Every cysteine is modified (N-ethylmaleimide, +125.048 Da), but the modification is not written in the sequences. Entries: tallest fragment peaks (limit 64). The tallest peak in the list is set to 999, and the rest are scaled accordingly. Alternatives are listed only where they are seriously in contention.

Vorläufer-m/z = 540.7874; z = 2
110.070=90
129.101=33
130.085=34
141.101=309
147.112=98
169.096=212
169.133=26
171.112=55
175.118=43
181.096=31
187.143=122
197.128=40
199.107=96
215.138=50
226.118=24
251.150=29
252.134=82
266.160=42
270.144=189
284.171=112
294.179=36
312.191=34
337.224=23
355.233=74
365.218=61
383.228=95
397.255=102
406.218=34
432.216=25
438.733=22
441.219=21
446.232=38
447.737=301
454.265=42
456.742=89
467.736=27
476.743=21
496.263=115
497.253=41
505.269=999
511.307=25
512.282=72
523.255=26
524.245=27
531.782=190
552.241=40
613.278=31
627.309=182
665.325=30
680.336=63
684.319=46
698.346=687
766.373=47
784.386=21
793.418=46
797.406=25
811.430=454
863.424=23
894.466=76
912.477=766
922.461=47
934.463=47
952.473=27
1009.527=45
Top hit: APTLADDLHK
How sure: 99%
Could also be: none
Modifications: none
Molecular formula: C47H77N13O16
Calculated mass: 1079.5611 Da
Precursor error: -0.8 ppm
Bonds covered: 9 of 9
Order not fixed by the main ion series: none
Marked peaks:
110.070=90 = H immonium
129.101=33 = y1-H2O
130.085=34 = y1-NH3
141.101=309 = a2
147.112=98 = y1
169.096=212 = b2
169.133=26 = n/a
171.112=55 = int PT-CO
175.118=43 = n/a
181.096=31 = int PT-H2O
187.143=122 = int TL-CO
197.128=40 = int TL-H2O
199.107=96 = int PT
215.138=50 = int TL
226.118=24 = n/a
251.150=29 = int LH
252.134=82 = b3-H2O
266.160=42 = y2-H2O
270.144=189 = b3
284.171=112 = y2
294.179=36 = int PTL-H2O
312.191=34 = int PTL
337.224=23 = n/a
355.233=74 = a4
365.218=61 = b4-H2O
383.228=95 = b4
397.255=102 = y3
406.218=34 = y7^2
432.216=25 = n/a
438.733=22 = n/a
441.219=21 = n/a
446.232=38 = n/a
447.737=301 = y8-H2O^2
454.265=42 = b5
456.742=89 = y8^2
467.736=27 = b9^2
476.743=21 = n/a
496.263=115 = y9-H2O^2
497.253=41 = n/a
505.269=999 = y9^2
511.307=25 = n/a
512.282=72 = y4
523.255=26 = n/a
524.245=27 = n/a
531.782=190 = precursor-H2O^2
552.241=40 = n/a
613.278=31 = int PTLADD
627.309=182 = y5
665.325=30 = n/a
680.336=63 = y6-H2O
684.319=46 = b7
698.346=687 = y6
766.373=47 = n/a
784.386=21 = n/a
793.418=46 = y7-H2O
797.406=25 = b8
811.430=454 = y7
863.424=23 = n/a
894.466=76 = y8-H2O
912.477=766 = y8
922.461=47 = n/a
934.463=47 = b9
952.473=27 = n/a
1009.527=45 = y9

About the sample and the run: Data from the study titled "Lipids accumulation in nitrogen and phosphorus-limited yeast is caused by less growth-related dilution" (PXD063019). Species listed for the study: Yarrowia lipolytica and Rhodotorula toruloides. The sample: strain: IFO0880; material: cells; method: label-free data-dependent acquisition, Orbitrap Fusion Lumos. Proteins were cut into peptides with trypsin. The method of fragmentation was HCD.